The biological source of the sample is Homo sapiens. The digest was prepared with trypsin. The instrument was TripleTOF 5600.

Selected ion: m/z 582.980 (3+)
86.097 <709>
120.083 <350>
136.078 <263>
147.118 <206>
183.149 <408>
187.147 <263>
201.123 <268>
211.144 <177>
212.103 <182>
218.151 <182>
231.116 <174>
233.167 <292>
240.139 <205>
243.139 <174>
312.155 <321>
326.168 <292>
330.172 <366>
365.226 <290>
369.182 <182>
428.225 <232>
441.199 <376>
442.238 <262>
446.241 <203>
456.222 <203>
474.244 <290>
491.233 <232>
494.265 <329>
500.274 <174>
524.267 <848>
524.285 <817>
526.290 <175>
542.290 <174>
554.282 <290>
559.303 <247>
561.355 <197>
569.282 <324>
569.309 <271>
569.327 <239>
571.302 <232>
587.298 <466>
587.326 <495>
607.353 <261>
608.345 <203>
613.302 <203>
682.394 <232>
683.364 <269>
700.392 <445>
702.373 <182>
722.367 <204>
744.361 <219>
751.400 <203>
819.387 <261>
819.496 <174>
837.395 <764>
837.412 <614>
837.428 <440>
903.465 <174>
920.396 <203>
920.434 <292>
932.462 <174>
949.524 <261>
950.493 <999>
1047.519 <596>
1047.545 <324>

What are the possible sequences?
LSEISGIPLDDIEFAK
Posterior probability: 99%

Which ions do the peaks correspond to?
- y2+, 218.151
- y3+, 365.226
- y4+, 494.265
- y5+, 607.353
- y6+, 722.367
- y7+, 837.395
- y8+, 950.493
- y9+, 1047.545
- y9++, 524.267
- b2+, 201.123
- b3+, 330.172
- b6+, 587.298
- b7+, 700.392
- y7-H2O+, 819.387
- y8-H2O+, 932.462
- b3-H2O+, 312.155
- b6-H2O+, 569.282
- b7-H2O+, 682.394
- internal PLDD, 441.199
- internal PLDDI, 554.282
- imm L/I, 86.097
- imm F, 120.083